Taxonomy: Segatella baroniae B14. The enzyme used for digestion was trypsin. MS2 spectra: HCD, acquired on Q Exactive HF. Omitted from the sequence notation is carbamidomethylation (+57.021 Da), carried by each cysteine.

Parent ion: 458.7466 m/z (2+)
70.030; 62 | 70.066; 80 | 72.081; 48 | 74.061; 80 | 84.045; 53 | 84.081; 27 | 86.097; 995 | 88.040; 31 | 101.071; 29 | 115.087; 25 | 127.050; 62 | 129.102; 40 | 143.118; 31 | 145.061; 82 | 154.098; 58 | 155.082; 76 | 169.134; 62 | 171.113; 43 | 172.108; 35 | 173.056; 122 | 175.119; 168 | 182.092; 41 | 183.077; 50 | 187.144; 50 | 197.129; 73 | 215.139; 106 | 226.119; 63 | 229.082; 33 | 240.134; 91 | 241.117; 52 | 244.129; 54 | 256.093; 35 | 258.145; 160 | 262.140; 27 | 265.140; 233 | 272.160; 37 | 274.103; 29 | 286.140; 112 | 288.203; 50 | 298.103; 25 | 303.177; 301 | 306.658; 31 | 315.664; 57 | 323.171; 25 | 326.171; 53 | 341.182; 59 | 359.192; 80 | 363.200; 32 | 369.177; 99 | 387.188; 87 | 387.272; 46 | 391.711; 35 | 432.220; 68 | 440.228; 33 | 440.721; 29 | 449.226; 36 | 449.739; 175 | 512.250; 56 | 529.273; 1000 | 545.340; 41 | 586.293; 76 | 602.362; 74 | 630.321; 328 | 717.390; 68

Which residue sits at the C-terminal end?
R = arginine.

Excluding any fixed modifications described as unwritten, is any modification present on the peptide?
None to report.

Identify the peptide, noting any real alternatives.
QADGSAVLR (very strong)

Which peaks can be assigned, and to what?
175.119: y1 | 288.203: y2 | 387.272: y3 | 545.340: y5 | 602.362: y6 | 717.390: y7 | 182.092: b2-H2O | 183.077: b2-NH3 | 298.103: b3-NH3 | 101.071: a1 | 172.108: a2 | 449.739: precursor-H2O++ | 240.134: internal SAV-H2O | 258.145: internal SAV | 72.081: V immonium | 84.045: Q-NH3 immonium | 86.097: L/I immonium | 88.040: D immonium

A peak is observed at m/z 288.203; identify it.
The peak at m/z 288.203 is assigned to y2, which represents the last 2 residues (LR), charge 1+.